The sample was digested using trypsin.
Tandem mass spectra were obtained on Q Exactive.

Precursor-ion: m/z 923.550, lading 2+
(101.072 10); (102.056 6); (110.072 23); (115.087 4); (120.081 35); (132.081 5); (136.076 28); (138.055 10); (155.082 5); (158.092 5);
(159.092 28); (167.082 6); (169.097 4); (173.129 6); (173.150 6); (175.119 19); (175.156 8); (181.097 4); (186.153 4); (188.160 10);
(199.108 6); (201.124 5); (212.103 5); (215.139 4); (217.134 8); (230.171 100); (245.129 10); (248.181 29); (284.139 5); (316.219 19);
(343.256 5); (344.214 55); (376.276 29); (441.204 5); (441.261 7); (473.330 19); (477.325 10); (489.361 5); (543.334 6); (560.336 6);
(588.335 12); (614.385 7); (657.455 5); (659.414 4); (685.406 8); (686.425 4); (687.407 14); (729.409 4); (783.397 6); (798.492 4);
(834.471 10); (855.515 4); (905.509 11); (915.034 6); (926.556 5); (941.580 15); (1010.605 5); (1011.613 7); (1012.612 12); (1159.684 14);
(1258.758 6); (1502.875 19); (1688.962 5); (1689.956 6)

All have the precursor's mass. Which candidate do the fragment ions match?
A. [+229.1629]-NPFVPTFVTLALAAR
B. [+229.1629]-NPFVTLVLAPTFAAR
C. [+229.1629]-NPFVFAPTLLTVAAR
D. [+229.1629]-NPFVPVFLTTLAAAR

Best fit: C

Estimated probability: 90%
Annotated peaks: 120.08: immonium F; 158.09: y1-NH3+; 175.12: y1+; 230.17: tag ion; 316.22: a1+; 344.21: b1+; 560.34: a3+; 588.34: b3+; 687.41: b4+; 834.47: b5+; 905.51: b6+; 915.03: parent-NH3++; 941.58: y9+; 1012.61: y10+; 1159.68: y11+; 1258.76: y12+; 1502.88: y14+
Apparently also in the isolation window: [+229.1629]-LDLNLGAQATWTELPWLHTK[+229.1629]/3 at m/z 922.52, with 376.28: y1+; 477.33: y2+; 614.39: y3+; 685.41: b4+; 798.49: b5+; 855.52: b6+; 926.56: b7+; 1010.61: y6+